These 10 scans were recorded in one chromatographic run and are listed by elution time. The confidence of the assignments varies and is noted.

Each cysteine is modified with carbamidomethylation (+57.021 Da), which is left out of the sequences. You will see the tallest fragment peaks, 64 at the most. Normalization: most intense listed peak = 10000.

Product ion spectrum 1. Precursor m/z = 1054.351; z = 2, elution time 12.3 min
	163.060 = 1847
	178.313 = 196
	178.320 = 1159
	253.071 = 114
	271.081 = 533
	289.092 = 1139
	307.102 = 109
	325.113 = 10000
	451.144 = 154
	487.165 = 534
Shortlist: unknown

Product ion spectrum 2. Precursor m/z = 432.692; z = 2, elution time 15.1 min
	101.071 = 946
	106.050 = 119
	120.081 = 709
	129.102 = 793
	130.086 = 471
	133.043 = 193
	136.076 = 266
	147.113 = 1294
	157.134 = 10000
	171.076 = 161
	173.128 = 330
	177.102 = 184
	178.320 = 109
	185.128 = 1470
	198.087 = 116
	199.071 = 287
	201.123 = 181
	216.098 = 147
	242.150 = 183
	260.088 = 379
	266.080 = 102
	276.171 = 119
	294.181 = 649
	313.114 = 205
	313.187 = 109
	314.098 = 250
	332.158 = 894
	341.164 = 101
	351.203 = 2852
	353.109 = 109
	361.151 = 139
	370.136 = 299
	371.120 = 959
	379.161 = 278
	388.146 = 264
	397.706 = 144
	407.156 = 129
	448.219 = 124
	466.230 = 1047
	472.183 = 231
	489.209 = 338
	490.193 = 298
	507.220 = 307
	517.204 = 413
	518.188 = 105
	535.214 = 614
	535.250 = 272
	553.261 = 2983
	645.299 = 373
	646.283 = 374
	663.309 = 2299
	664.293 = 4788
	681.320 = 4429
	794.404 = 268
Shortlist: no reliable match
Several fragments fit a peptide of similar m/z: AIQSDGFK, 2+, precursor 433.22. Ions: y1 = 147.11; b2 = 185.13; y2 = 294.18; b3 = 313.19; y3 = 351.20; y4 = 466.23; y5 = 553.26; y6 = 681.32; y7 = 794.40

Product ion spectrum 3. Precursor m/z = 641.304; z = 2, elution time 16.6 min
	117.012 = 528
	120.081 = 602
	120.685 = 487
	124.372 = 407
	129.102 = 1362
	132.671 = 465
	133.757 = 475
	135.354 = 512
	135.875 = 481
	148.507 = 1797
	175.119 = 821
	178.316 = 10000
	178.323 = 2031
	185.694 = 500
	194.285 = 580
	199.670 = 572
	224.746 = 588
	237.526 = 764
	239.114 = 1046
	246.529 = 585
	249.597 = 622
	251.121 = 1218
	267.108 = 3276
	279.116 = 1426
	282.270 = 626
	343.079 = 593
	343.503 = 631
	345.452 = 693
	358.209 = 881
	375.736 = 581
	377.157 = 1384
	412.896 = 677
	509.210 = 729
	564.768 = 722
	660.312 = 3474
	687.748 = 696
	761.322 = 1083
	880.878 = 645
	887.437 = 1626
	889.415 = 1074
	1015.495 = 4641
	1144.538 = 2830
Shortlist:
1) HEQNIGPEAMR	fairly high
PTMs: none; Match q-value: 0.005
Assigned peaks: y9 = 1015.50; y6 = 660.31; b2 = 267.11; y10 = 1144.54; y8 = 887.44; b3-H2O = 377.16; a2 = 239.11; y1 = 175.12; b4 = 509.21

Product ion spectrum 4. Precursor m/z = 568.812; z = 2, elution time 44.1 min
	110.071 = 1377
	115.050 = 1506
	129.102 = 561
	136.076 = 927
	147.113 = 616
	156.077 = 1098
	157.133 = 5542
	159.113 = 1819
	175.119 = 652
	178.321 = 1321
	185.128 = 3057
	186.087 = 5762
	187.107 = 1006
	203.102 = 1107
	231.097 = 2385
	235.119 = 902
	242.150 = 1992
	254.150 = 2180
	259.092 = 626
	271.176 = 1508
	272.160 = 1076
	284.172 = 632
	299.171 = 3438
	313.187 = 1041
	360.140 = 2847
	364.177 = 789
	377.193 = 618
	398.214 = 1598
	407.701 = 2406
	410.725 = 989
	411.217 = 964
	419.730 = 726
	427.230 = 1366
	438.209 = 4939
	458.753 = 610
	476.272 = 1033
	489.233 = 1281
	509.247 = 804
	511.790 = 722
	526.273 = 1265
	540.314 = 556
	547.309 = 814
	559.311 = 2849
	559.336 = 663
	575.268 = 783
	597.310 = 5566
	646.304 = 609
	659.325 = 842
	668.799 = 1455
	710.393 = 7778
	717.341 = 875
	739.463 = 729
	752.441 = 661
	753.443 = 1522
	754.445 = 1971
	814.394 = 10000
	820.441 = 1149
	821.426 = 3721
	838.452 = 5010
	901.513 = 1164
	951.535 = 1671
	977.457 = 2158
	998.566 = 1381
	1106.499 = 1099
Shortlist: no confident match

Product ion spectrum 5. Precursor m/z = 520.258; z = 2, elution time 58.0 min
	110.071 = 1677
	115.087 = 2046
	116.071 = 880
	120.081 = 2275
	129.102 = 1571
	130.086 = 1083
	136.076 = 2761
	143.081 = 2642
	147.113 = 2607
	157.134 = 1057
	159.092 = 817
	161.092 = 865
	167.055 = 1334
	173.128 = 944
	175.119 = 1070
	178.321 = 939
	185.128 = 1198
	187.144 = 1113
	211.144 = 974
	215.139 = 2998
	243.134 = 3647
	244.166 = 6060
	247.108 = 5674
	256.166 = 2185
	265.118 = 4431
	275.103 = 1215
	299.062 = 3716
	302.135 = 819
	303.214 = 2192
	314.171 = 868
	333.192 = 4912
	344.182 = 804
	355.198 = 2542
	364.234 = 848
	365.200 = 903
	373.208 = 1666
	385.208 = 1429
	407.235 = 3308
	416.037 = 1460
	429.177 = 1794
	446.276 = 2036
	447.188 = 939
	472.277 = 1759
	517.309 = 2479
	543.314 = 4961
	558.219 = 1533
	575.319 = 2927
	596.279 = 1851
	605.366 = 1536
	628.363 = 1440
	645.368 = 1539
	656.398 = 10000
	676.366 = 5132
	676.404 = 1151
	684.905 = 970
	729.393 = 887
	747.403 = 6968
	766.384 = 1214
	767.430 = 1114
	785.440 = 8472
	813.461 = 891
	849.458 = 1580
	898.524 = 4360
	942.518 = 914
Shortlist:
1) EYATEIWK	high
PTMs: none; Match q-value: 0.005
Assigned peaks: y6 = 747.40; y5 = 676.37; y2 = 333.19; a2 = 265.12; y4 = 575.32; Y immonium = 136.08; y1 = 147.11; y3 = 446.28; y1-H2O = 129.10; b2-H2O = 275.10; y1-NH3 = 130.09; b4-H2O = 447.19; y6-H2O^2 = 365.20; y6-H2O = 729.39; int(ATE) = 302.14; W immonium = 159.09; int(TEI) = 344.18
Likely co-fragmented peptide: AALELAVEPK, 2+, precursor 520.80. Ions: b2 = 143.08; y2 = 244.17; b3 = 256.17; y3 = 373.21; b4 = 385.21; y4 = 472.28; y5 = 543.31; y6 = 656.40; y7 = 785.44; y8 = 898.52

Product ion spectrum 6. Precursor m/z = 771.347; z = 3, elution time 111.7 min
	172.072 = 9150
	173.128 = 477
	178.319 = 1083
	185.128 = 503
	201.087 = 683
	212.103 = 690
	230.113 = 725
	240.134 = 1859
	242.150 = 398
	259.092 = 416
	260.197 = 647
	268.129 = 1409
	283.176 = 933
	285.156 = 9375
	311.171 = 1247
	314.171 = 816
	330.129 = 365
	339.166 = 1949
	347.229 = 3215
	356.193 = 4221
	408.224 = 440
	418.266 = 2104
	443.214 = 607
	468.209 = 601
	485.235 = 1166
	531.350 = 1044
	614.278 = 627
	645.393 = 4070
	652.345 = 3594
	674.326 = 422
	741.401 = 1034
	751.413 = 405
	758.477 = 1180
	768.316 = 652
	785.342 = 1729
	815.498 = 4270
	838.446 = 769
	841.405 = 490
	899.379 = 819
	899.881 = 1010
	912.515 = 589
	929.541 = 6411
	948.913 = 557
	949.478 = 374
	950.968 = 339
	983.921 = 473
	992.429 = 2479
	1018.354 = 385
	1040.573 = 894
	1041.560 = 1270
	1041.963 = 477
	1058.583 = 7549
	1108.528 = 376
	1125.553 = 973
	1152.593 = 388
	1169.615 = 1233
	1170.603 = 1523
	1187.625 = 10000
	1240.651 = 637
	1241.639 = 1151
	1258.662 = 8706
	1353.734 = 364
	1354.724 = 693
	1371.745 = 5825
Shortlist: no confident match

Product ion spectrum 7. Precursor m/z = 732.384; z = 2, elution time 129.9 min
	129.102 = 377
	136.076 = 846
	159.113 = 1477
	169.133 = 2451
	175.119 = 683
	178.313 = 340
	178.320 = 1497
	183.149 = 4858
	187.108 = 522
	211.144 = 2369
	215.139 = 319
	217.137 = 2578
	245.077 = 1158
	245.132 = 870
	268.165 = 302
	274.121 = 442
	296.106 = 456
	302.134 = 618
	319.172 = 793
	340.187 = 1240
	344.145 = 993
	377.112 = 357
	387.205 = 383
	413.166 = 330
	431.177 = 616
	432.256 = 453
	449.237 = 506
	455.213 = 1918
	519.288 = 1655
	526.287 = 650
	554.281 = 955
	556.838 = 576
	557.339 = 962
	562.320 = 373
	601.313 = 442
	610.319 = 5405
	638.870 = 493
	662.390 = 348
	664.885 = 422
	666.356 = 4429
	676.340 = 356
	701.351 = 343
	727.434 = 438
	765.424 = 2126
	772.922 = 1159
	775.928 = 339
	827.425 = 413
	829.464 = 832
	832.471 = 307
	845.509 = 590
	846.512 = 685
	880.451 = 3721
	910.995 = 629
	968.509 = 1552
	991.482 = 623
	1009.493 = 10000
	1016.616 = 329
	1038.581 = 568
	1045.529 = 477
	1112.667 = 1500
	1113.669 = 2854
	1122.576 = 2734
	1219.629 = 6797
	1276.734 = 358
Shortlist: unidentified
Several fragments fit a peptide of similar m/z: SVDEVLLCYPGILAVIHHR, 3+, precursor 731.06. Ions: y1 = 175.12; b2 = 187.11; b3 = 302.13; b4 = 431.18; y3 = 449.24; y4 = 562.32; y7 = 845.51; y10 = 1112.67

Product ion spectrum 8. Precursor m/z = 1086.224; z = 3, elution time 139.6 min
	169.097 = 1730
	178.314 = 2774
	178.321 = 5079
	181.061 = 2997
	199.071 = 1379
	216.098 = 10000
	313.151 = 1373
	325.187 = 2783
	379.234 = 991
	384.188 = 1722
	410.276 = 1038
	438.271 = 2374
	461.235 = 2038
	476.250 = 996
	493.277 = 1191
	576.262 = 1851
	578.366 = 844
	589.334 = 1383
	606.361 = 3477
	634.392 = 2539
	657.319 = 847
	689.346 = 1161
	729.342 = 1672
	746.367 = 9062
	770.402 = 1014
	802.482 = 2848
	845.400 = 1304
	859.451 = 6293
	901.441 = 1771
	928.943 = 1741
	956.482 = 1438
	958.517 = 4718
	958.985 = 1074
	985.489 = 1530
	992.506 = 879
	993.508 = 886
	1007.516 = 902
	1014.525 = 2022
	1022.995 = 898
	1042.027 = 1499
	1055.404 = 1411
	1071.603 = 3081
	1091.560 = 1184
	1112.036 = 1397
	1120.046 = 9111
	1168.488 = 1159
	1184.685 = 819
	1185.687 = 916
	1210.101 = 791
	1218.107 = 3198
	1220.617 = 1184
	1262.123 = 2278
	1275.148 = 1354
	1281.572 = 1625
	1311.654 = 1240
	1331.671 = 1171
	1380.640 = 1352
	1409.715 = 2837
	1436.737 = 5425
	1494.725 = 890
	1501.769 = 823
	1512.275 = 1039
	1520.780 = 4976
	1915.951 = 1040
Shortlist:
1) SQPAPLNLPVPPHNYESDDIIVIGLDKENA via the M+1 peak	fairly high
PTMs: none
Assigned peaks: b2 = 216.10; y20^2 = 1120.05; y7 = 746.37; y8 = 859.45; y26^2 = 1436.74; y28^2 = 1520.78; y9 = 958.52; int(PAPLNL) = 606.36; y22^2 = 1218.11; y10 = 1071.60; int(PLN) = 325.19; int(PLNLPV) = 634.39; int(PLNL) = 438.27; y4 = 461.24; y5 = 576.26; int(PA) = 169.10; b4 = 384.19; y7-NH3 = 729.34; b2-NH3 = 199.07; b3 = 313.15; b24-H2O^2 = 1275.15; int(PAPLN) = 493.28; y24^2 = 1331.67; y6 = 689.35; y28-NH3^2 = 1512.28; int(PAPL) = 379.23; y11 isotope = 1185.69; y18^2 = 1023.00; y14 = 1501.77; y11 = 1184.69

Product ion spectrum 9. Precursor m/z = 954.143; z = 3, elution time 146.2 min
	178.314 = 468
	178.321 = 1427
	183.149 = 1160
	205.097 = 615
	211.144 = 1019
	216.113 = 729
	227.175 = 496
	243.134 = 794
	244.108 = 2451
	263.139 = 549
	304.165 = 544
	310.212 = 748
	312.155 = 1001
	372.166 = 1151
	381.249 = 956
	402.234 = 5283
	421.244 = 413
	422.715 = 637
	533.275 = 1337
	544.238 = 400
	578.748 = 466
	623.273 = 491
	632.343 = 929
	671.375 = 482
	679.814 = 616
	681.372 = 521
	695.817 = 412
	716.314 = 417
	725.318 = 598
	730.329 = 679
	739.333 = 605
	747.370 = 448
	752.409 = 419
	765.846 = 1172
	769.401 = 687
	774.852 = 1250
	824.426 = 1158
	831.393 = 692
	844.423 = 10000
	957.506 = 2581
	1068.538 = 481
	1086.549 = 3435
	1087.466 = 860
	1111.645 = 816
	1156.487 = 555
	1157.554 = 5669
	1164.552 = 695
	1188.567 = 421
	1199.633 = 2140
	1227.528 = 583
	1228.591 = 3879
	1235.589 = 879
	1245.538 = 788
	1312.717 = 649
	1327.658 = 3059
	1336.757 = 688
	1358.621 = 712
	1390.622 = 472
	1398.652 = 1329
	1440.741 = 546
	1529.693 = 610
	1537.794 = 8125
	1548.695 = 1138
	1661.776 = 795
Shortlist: no confident match
Several fragments fit a peptide of similar m/z: GWQPIVAPEMEFYLTK, 2+, precursor 954.98. Ions: b2 = 244.11; b3 = 372.17; y5 = 671.38; b6 = 681.37; b7 = 752.41; y9 = 1157.55; y10 = 1228.59; y11 = 1327.66; y12 = 1440.74; y13 = 1537.79

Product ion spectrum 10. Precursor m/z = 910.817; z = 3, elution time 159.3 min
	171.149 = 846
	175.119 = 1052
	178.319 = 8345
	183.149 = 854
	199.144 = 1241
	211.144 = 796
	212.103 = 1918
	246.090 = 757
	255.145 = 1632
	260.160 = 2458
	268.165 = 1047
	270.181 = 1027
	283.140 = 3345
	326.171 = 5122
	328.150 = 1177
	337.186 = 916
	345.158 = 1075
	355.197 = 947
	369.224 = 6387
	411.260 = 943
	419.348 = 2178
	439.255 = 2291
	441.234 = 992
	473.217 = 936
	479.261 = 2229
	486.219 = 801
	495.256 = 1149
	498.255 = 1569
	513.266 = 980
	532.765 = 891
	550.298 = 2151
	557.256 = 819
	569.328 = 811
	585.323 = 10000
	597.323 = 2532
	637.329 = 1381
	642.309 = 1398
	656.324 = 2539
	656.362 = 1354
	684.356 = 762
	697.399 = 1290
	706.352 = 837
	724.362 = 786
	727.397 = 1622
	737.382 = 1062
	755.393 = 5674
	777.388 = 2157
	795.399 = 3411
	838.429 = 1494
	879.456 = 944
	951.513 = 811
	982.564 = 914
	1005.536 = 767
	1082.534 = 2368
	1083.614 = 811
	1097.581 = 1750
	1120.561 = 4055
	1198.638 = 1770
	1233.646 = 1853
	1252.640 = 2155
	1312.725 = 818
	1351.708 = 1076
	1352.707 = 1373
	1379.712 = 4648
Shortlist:
1) NMVGAFYQPQAVLIDTATLNTLPPR	fairly high
PTMs: none; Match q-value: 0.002
Assigned peaks: y3 = 369.22; y11 = 1198.64; y2-NH3 = 255.15; y12^2 = 656.36; y6 = 697.40; b3 = 345.16; y1 = 175.12; b5 = 473.22; y9 = 982.56; y10 = 1083.61; b2 = 246.09

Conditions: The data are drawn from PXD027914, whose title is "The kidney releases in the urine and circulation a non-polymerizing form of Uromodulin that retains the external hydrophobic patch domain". Digestion protease: trypsin. The method of fragmentation was HCD.